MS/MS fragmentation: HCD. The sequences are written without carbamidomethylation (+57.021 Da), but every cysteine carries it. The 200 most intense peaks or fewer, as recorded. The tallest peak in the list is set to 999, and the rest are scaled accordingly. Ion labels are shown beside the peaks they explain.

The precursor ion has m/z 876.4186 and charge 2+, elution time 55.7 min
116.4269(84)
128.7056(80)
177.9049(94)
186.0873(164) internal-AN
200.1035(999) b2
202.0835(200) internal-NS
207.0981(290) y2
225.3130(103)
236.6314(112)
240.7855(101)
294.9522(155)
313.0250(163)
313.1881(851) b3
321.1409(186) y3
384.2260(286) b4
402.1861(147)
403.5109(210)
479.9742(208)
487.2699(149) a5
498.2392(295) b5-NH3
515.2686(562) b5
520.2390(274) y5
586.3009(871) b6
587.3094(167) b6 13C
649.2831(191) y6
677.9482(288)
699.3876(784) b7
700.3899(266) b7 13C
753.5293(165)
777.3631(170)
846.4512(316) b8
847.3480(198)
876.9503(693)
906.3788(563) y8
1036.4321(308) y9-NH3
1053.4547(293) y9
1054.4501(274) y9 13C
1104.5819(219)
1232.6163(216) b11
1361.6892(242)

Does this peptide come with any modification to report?
No modifications to list.

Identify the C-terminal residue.
Threonine (T).

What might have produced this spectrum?
AQLAMALFEQEQANST
Match probability: 0.99

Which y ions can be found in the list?
y2, y3, y5, y6, y8 and y9.